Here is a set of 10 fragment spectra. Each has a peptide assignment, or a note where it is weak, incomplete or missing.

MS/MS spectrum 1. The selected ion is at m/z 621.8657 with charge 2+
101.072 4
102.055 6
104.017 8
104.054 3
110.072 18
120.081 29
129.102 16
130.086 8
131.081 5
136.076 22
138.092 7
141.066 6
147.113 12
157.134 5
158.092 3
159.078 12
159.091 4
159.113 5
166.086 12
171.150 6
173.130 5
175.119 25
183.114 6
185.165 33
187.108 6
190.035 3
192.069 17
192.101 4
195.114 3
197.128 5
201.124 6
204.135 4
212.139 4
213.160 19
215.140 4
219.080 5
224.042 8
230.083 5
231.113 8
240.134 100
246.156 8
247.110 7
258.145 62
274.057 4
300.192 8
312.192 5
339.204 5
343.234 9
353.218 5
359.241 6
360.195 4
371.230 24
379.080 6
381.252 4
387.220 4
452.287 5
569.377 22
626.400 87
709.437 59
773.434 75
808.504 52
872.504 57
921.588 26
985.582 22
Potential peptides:
- ASVLVM[+15.9949]GPLLAR: very strong, 99%
Cleavages seen: 9 of 11
Order taken from the database: A1-S2, P8-L9
Assignments: [(240.134, "b3-H2O"), (626.400, "y6"), (773.434, "y7"), (258.145, "b3"), (709.437, "y7-CH4SO"), (872.504, "y8"), (808.504, "y8-CH4SO"), (185.165, "int(VL-CO)"), (921.588, "y9-CH4SO"), (175.119, "y1"), (371.230, "b4"), (985.582, "y9"), (569.377, "y5"), (213.160, "int(VL)"), (159.078, "b2"), (343.234, "a4"), (246.156, "y2"), (300.192, "int(SVL)"), (247.110, "int(VM[+15.9949])"), (359.241, "y3"), (187.108, "int(SV)"), (141.066, "b2-H2O"), (353.218, "b4-H2O"), (131.081, "a2"), (452.287, "b5-H2O"), (159.113, "int(SV-CO)"), (381.252, "int(GPLL)"), (360.195, "int(LVM[+15.9949])"), (387.220, "y7(2+)"), (158.092, "y1-NH3"), (104.054, "Imm-M")]

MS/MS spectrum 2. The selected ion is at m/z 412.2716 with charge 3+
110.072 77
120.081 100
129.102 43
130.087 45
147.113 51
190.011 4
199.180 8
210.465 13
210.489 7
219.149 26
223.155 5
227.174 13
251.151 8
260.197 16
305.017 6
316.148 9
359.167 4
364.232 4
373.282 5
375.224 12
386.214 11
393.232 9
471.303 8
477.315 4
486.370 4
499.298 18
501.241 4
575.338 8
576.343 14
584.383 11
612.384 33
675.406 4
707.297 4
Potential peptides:
- RGTALLHILIK: very strong, 99%
Cleavages seen: 7 of 10
Order taken from the database: R1-A4
Assignments: [(110.072, "Imm-H"), (147.113, "y1"), (130.087, "y1-NH3"), (129.102, "y1-H2O"), (612.384, "b6"), (499.298, "b5"), (260.197, "y2"), (227.174, "int(LL)"), (375.224, "b7(2+)"), (386.214, "b4"), (199.180, "int(LL-CO)"), (471.303, "a5"), (251.151, "int(LH)"), (223.155, "int(LH-CO)"), (373.282, "y3"), (486.370, "y4"), (364.232, "int(LLH)"), (477.315, "int(LLHI)")]

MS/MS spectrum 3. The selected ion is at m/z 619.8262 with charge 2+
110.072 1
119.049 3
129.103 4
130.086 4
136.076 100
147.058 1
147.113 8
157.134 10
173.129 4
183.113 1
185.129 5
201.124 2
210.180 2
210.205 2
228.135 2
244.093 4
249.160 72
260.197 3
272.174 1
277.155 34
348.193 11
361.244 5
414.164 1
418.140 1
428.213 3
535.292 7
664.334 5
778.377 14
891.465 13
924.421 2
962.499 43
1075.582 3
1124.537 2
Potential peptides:
- YLALNEC[+71.0371]TIK: strong, 90%
Assignments: [(136.076, "Imm-Y"), (249.160, "a2"), (962.499, "y8"), (277.155, "b2"), (778.377, "y6"), (891.465, "y7"), (348.193, "b3"), (157.134, "int(LA-CO)"), (147.113, "y1"), (535.292, "y4"), (185.129, "int(LA)"), (664.334, "y5"), (361.244, "y3"), (129.103, "y1-H2O"), (130.086, "y1-NH3"), (244.093, "int(NE)"), (428.213, "int(ALNE)"), (1075.582, "y9"), (260.197, "y2"), (228.135, "int(LN)"), (418.140, "int(NEC[+71.0371])")]

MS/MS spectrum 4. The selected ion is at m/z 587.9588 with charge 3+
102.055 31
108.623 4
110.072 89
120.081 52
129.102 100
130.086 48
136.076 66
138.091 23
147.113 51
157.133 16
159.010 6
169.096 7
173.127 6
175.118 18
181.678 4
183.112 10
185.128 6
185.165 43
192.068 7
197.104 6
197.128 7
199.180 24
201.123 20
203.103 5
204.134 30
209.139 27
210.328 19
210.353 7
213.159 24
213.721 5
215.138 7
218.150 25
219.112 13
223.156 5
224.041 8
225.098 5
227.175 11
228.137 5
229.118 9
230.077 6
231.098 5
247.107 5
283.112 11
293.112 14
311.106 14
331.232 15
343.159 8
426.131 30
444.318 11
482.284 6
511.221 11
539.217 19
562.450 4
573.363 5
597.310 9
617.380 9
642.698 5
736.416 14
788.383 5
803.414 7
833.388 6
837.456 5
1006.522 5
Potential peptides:
- M[+15.9949]YDIVTEGTYEIIAK: weak, 50%
- M[+15.9949]YDIVTEGTYELIAK: weak, 50%
These differ only by I and L, which have the same mass.
Assignments (best match): [(129.102, "y1-H2O"), (136.076, "Imm-Y"), (147.113, "y1"), (130.086, "y1-NH3"), (102.055, "Imm-E"), (426.131, "b3"), (218.150, "y2"), (201.123, "y2-NH3"), (539.217, "b4"), (331.232, "y3"), (736.416, "y6"), (311.106, "b2"), (444.318, "y4"), (511.221, "a4"), (283.112, "a2"), (247.107, "b2-CH4SO"), (573.363, "y5"), (1006.522, "y9-NH3")]

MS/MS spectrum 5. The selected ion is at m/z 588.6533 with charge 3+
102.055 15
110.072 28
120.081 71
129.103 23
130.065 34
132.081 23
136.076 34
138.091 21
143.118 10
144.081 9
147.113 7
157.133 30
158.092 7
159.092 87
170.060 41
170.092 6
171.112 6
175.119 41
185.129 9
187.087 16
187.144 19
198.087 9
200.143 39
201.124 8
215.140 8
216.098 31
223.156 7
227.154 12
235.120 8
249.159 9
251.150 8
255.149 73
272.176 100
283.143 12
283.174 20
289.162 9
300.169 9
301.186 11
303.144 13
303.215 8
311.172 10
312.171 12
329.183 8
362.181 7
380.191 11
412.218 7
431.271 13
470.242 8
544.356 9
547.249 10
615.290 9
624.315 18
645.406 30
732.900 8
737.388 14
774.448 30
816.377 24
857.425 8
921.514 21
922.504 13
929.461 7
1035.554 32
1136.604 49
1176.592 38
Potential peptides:
- WLGGTLTNFETIQKR: very strong, 99%
Cleavages seen: 10 of 14
Order taken from the database: W1-L2, G3-L6
Assignments: [(272.176, "a2"), (159.092, "Imm-W"), (120.081, "Imm-F"), (1136.604, "y9"), (175.119, "y1"), (1035.554, "y8"), (216.098, "int(GGT)"), (774.448, "y6"), (645.406, "y5"), (921.514, "y7"), (102.055, "Imm-E"), (431.271, "y3"), (311.172, "int(LTN-H2O)"), (300.169, "b2"), (198.087, "int(GGT-H2O)"), (544.356, "y4"), (303.215, "y2"), (329.183, "int(LTN)"), (732.900, "y13(2+)"), (158.092, "y1-NH3")]

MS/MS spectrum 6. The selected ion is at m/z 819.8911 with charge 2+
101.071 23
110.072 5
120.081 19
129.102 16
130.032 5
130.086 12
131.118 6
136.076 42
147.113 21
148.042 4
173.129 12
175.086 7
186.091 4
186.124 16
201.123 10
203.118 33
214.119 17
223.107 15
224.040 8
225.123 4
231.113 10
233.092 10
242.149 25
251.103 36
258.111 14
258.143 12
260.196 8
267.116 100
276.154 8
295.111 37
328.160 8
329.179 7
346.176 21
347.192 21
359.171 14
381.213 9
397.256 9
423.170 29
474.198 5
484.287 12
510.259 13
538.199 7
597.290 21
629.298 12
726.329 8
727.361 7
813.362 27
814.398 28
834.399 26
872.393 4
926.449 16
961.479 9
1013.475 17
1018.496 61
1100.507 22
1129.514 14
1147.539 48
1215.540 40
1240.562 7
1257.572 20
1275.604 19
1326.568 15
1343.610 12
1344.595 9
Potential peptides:
- YSIQEGFSNESHLK: very strong, 99%
Cleavages seen: 10 of 13
Order taken from the database: Y1-S2, S8-E10
Assignments: [(1018.496, "y9"), (1147.539, "y10"), (136.076, "Imm-Y"), (251.103, "b2"), (814.398, "y7"), (101.071, "Imm-Q"), (147.113, "y1"), (346.176, "b3-H2O"), (120.081, "Imm-F"), (1275.604, "y11"), (129.102, "y1-H2O"), (223.107, "a2"), (130.086, "y1-NH3"), (484.287, "y4"), (629.298, "y11-H2O(2+)"), (233.092, "b2-H2O"), (961.479, "y8"), (397.256, "y3"), (260.196, "y2"), (329.179, "int(SIQ)"), (110.072, "Imm-H")]

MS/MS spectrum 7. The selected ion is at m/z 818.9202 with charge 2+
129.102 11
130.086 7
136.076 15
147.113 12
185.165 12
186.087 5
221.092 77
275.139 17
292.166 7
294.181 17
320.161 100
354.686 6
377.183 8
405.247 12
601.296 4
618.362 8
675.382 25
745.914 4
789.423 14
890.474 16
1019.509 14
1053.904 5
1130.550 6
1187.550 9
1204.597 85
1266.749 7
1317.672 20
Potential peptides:
- YGVIGQETNGPGGLFK: very strong, 99%
Cleavages seen: 10 of 15
Order taken from the database: Y1-G2, G5-Q6, P11-L14
Assignments: [(320.161, "b3"), (1204.597, "y12"), (221.092, "b2"), (675.382, "y7"), (1317.672, "y13"), (294.181, "y2"), (890.474, "y9"), (136.076, "Imm-Y"), (789.423, "y8"), (1019.509, "y10"), (147.113, "y1"), (129.102, "y1-H2O"), (618.362, "y6"), (292.166, "a3"), (130.086, "y1-NH3"), (1130.550, "y11-NH3"), (186.087, "int(GQ)"), (601.296, "b6-NH3")]

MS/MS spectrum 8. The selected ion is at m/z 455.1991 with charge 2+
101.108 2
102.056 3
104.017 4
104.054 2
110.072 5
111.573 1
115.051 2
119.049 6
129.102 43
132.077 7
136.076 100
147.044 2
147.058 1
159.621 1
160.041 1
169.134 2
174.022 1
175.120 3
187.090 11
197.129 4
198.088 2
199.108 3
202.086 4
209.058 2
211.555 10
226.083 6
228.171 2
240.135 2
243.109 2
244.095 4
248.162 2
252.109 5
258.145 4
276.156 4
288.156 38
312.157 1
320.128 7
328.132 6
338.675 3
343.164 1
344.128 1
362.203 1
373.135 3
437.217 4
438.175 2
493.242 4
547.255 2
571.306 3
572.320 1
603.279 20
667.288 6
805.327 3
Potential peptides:
- NQC[+71.0371]MNTK: strong, 90%
Assignments: [(129.102, "y1-H2O"), (226.083, "b2-NH3"), (667.288, "y5"), (493.242, "y4"), (248.162, "y2"), (101.108, "Imm-K"), (243.109, "b2"), (104.054, "Imm-M"), (362.203, "y3")]

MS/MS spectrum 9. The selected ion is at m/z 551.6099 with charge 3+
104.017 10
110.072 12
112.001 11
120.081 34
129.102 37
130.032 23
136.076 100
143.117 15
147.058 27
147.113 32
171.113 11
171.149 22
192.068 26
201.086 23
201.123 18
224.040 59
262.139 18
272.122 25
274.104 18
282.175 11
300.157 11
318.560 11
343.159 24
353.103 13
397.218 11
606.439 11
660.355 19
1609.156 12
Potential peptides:
- VAEAAIC[+71.0371]YTGDILDK: strong, 90%
Assignments: [(136.076, "Imm-Y"), (129.102, "y1-H2O"), (147.113, "y1"), (272.122, "int(AEA)"), (343.159, "int(AEAA)"), (660.355, "y6"), (262.139, "y2"), (274.104, "int(TGD)"), (143.117, "a2"), (171.113, "b2"), (300.157, "b3")]

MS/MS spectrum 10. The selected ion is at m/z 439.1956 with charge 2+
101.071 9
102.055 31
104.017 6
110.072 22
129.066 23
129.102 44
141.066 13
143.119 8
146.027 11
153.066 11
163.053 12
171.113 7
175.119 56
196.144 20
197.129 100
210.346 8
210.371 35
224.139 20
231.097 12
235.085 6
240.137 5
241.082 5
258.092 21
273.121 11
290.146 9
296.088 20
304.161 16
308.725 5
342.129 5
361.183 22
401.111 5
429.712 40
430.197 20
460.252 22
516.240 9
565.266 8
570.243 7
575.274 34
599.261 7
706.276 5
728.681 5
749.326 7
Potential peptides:
- QC[+71.0371]DVADR: strong, 90%
Assignments: [(175.119, "y1"), (575.274, "y5"), (460.252, "y4"), (361.183, "y3"), (273.121, "y2-NH3"), (101.071, "a1"), (290.146, "y2"), (749.326, "y6"), (401.111, "b3-NH3")]

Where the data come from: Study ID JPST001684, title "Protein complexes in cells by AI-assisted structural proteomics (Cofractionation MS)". The origin of the sample is Bacillus subtilis subsp. subtilis str. 168. Digestion: trypsin. The mass spectrometer was Q Exactive.